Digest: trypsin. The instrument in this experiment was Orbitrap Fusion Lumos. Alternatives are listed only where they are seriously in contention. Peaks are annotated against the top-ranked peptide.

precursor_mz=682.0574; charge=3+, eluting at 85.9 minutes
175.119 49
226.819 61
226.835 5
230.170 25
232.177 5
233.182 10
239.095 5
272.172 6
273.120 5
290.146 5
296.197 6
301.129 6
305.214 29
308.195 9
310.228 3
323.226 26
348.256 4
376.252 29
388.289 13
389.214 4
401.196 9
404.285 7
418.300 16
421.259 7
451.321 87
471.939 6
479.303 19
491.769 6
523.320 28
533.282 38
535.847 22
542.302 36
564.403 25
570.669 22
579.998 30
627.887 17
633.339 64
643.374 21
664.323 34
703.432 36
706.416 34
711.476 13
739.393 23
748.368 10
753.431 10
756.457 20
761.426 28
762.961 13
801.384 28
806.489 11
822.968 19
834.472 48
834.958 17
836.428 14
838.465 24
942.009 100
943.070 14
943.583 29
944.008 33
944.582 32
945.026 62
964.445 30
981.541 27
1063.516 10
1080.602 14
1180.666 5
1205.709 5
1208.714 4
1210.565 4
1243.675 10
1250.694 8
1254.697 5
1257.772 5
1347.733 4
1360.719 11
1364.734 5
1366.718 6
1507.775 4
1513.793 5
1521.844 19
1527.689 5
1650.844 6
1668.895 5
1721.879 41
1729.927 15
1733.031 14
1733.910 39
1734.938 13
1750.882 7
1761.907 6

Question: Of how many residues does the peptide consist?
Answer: 12 residues long.

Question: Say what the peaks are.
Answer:
- 175.12: y1
- 290.15: y2
- 389.21: y3
- 633.34: y5
- 748.37: y6
- 1180.67: y7
- 1521.84: y10
- 761.43: y10²⁺
- 834.96: y11²⁺
- 376.25: b1
- 523.32: b2
- 706.42: b7²⁺
- 762.96: b8²⁺
- 273.12: y2-NH3
- 348.26: a1
- 305.21: intact tag

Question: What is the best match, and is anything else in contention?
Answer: [TMTpro]-AFPMIK[TMTpro]DLMVDR [secure]

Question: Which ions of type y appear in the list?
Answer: y1, y2, y3, y5, y6, y7, y10 and y11.

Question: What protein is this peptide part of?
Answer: Succinate dehydrogenase subunit B (sdhB, Q6MRP9), residues 111 to 122.

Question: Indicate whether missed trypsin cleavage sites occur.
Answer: missed=1; after K6.

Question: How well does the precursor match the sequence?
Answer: Calculated m/z: 682.0575; error: -0.1 ppm.